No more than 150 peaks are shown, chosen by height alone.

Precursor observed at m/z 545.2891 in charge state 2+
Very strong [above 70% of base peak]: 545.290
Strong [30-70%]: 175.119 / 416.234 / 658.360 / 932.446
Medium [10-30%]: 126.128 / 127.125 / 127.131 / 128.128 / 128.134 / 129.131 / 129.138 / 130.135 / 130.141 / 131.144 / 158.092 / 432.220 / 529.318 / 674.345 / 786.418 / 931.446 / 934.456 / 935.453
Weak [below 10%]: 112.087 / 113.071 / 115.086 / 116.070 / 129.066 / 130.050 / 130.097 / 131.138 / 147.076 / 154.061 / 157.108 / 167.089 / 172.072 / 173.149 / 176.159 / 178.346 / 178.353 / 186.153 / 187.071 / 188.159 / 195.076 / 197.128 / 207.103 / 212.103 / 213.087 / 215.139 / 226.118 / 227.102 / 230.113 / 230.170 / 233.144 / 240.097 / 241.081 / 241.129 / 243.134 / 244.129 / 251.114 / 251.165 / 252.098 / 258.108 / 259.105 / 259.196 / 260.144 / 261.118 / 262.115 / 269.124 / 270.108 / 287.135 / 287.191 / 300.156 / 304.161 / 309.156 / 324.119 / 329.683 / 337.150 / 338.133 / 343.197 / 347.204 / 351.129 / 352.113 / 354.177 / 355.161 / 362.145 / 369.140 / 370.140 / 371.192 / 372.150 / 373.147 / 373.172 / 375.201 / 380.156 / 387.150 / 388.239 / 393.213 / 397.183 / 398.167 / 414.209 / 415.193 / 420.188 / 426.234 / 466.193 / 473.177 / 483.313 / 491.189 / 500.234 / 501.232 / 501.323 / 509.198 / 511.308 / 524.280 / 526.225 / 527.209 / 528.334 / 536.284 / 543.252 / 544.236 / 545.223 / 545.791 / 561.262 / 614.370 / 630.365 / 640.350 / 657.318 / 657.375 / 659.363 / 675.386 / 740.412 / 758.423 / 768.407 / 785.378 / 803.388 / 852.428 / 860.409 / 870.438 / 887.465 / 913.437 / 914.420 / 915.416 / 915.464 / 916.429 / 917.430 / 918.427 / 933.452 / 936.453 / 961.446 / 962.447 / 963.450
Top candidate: [TMT6plex]-GEIEQER [90%] / [TMT6plex]-GELEQER [5%]
The sequence fits with Ile and with Leu.
Formula: C42[13C]4H77N12[15N]O17
Share of listed intensity explained: 71%
Bonds covered: 6 of 6
Stretches of unproven order: none
Annotation for the first candidate: immonium R-NH3 (112.087), reporter (126.128), reporter (127.125), reporter (127.131), reporter (128.128), reporter (128.134), reporter (129.131), reporter (129.138), reporter (130.135), reporter (130.141), reporter (131.138), reporter (131.144), y1-H2O (157.108), y1-NH3 (158.092), y1 (175.119), int(EI-CO) (215.139), int(EQ-CO) (230.113), cleaved tag (230.170), int(EQ-H2O) (240.097), int(EI) (243.134), int(EQ) (258.108), a1 (259.196), y2-NH3 (287.135), b1 (287.191), y2 (304.161), int(EQE-H2O) (369.140), int(EQE-H2O) iso1 (370.140), int(IEQ) (371.192), int(EQE) (387.150), a2 (388.239), y3-H2O (414.209), y3-NH3 (415.193), b2 (416.234), y3 (432.220), int(EIEQ) (500.234), a3 (501.323), b3-H2O (511.308), b3 (529.318), p-H2O++ (536.284), y4-H2O (543.252), p++ (545.290), p++ iso1 (545.791), y4 (561.262), a4 (630.365), b4-H2O (640.350), y5-NH3 (657.318), b4 (658.360), b4 iso1 (659.363), y5 (674.345), a5 (758.423), b5-H2O (768.407), y6-H2O (785.378), b5 (786.418), y6 (803.388), a6 (887.465), b6 (915.464)

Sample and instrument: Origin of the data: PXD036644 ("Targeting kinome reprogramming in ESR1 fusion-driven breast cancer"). The study's record names Homo sapiens and Mus musculus. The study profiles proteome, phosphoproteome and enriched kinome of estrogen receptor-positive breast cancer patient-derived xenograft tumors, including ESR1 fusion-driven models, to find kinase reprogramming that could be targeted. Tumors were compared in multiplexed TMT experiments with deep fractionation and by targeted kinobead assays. Cryo-pulverized tumors lysed in 8M urea, LysC/trypsin digested, TMT11 labelled, high-pH RP fractionated (96 to 25 fractions); Fe-NTA phosphopeptide enrichment; Easy-nLC 1200 with Orbitrap Fusion Lumos, HCD. Recorded for this sample: material: patient-derived xenograft tumor; clinical group: ER-positive breast cancer; fraction: 04. The peptides come from proteins digested with trypsin. Precursor fragmentation: HCD.